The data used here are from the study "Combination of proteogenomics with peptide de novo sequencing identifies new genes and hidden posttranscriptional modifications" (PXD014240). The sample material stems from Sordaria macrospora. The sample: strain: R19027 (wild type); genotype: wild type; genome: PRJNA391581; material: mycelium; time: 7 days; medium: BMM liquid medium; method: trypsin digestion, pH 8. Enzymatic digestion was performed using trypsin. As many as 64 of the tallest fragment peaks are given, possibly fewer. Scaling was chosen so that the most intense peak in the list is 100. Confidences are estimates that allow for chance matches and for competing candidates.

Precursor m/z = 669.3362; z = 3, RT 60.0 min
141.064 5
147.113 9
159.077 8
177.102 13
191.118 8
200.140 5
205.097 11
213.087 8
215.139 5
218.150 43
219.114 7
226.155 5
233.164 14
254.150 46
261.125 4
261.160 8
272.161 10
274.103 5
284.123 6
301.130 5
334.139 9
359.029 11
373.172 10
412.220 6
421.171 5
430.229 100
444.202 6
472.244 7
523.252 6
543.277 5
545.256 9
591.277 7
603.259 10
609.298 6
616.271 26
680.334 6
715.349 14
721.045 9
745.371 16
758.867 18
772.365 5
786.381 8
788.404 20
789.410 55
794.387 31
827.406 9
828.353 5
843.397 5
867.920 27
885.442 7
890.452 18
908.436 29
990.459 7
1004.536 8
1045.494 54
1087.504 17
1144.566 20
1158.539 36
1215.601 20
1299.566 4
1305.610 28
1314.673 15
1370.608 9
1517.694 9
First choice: GTIFASDVAVHYSLDPDAK, 0.99
Monoisotopic mass: 2004.9793 Da | Share of listed intensity explained: 60% | Cleavages seen: 15 of 18 | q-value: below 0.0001 | Protein's organism: Sordaria macrospora
Peak labels: [(430.229, "y4"), (1045.494, "y9"), (254.150, "b3-H2O"), (218.150, "y2"), (794.387, "y15++"), (908.436, "y8"), (867.920, "y16++"), (1144.566, "y10"), (1215.601, "y11"), (758.867, "y14++"), (745.371, "y7"), (1314.673, "y12"), (233.164, "internal IF-CO"), (715.349, "y13++"), (272.161, "b3"), (373.172, "internal ASDV"), (545.256, "y5"), (147.113, "y1"), (159.077, "b2"), (261.160, "internal IF"), (213.087, "internal DP"), (191.118, "internal FA-CO"), (219.114, "internal FA"), (523.252, "y9++"), (284.123, "internal PDA"), (412.220, "y4-H2O"), (141.064, "b2-H2O"), (215.139, "internal TI"), (301.130, "internal HY"), (421.171, "internal FASD"), (274.103, "internal ASD"), (200.140, "y2-H2O")]